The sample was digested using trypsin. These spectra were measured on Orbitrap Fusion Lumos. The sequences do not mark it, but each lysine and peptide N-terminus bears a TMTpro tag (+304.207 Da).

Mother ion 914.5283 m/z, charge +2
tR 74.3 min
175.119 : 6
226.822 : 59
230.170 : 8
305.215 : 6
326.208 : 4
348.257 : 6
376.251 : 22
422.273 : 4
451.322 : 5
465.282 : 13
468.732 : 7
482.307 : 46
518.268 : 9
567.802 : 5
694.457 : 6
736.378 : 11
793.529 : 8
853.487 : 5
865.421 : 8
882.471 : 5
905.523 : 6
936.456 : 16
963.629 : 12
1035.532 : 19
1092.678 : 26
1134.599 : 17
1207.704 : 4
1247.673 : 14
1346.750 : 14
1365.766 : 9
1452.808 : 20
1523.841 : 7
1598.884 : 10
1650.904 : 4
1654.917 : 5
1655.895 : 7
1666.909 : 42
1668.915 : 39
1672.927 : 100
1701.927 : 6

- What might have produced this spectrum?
  ASGTDEAVVLVPPIR
Estimated probability: 99%
Not ruled out: -

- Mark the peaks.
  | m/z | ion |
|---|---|
| 175.119 | y1 |
| 482.307 | y4 |
| 694.457 | y6 |
| 793.529 | y7 |
| 963.629 | y9 |
| 1092.678 | y10 |
| 1207.704 | y11 |
| 1365.766 | y13 |
| 1452.808 | y14 |
| 376.251 | b1 |
| 736.378 | b5 |
| 865.421 | b6 |
| 936.456 | b7 |
| 1035.532 | b8 |
| 1134.599 | b9 |
| 1247.673 | b10 |
| 1346.750 | b11 |
| 465.282 | y4-NH3 |
| 348.257 | a1 |
| 905.523 | precursor-H2O 2+ |
| 305.215 | whole tag |

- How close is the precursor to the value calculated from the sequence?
  m/z (calc) = 914.5286; error = -0.3 ppm.

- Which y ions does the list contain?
  y1, y4, y6, y7, y9, y10, y11, y13 and y14.

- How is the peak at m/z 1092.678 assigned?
  The peak at m/z 1092.678 comes from y10, that is, the last 10 residues (EAVVLVPPIR), charge 1+.

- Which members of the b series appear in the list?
  b1, b5, b6, b7, b8, b9, b10 and b11.